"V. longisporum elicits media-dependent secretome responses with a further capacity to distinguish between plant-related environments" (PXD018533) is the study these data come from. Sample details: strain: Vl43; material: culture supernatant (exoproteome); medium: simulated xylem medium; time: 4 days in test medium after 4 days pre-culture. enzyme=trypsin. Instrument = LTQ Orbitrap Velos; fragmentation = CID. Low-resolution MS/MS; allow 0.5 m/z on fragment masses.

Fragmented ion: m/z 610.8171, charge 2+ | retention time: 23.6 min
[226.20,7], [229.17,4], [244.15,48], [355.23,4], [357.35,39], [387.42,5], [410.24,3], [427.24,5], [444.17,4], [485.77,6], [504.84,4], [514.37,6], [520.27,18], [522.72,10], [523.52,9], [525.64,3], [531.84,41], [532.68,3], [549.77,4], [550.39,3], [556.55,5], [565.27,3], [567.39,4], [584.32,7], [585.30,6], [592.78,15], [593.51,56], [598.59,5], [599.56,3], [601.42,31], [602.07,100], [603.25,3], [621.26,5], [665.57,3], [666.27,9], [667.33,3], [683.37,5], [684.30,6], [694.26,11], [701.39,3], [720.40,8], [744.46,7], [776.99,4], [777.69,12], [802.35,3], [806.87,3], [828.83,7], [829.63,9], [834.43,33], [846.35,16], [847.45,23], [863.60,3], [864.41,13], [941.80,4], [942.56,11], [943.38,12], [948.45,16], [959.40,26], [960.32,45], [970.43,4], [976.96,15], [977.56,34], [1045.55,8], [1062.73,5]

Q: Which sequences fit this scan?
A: SANNGGTVYLPK
Match confidence: very strong, 99%

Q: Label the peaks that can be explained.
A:
y2 244.15
y3 357.35
y4 520.27
y6 720.40
y7 777.69
y8 834.43
y9 948.45
y10 1062.73
y10++ 531.84
y11++ 567.39
b5 444.17
b8 701.39
b9 864.41
b10 977.56
y2-H2O 226.20
y10-NH3 1045.55
y10-H2O++ 522.72
b5-NH3 427.24
b7-H2O 584.32
b8-H2O 683.37
b8-NH3 684.30
b9-H2O 846.35
b9-NH3 847.45
b10-H2O 959.40
parent-H2O++ 602.07

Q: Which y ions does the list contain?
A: y2, y3, y4, y6, y7, y8, y9, y10 and y11.